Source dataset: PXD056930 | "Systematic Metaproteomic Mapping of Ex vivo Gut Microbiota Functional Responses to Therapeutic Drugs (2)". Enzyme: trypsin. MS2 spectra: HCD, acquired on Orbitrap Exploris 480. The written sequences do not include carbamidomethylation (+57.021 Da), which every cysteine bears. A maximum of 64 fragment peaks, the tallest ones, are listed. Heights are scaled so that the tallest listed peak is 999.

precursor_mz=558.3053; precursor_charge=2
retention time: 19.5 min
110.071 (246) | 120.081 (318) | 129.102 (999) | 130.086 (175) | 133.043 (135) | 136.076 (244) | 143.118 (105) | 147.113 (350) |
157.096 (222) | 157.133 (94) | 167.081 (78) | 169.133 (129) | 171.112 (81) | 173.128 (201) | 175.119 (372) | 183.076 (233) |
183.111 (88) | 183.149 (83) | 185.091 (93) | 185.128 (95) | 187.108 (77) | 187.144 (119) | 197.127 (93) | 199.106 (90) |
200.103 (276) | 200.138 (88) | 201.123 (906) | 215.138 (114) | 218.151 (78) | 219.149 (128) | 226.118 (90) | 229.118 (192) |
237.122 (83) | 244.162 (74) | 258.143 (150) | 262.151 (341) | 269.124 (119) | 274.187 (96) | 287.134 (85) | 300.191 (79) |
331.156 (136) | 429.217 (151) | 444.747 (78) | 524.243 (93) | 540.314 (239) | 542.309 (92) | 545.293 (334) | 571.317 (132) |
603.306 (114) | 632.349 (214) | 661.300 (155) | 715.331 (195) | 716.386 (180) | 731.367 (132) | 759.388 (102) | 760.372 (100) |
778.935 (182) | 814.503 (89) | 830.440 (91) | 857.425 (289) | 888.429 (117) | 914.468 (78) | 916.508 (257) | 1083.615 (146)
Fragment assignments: 147.11 -> y1 +K, 218.15 -> y2 +A, 603.31 -> y6, 716.39 -> y7 +I, 916.51 -> y9 +SI, 200.10 -> b2 +AQ, 287.13 -> b3 +S, 129.10 -> y1-18, 130.09 -> y1-17, 200.14 -> y2-18, 201.12 -> y2-17, 183.08 -> b2-17, 269.12 -> b3-18
Call: AQSIIDQAAAK (secure, 99%)
PTMs: none; Molecular formula: C47H82N14O17; Theoretical neutral mass: 1114.5982 Da; Error: -2.0 ppm; Cleavages seen: 6 of 10; Order taken from the database: A1-Q2, D6-A9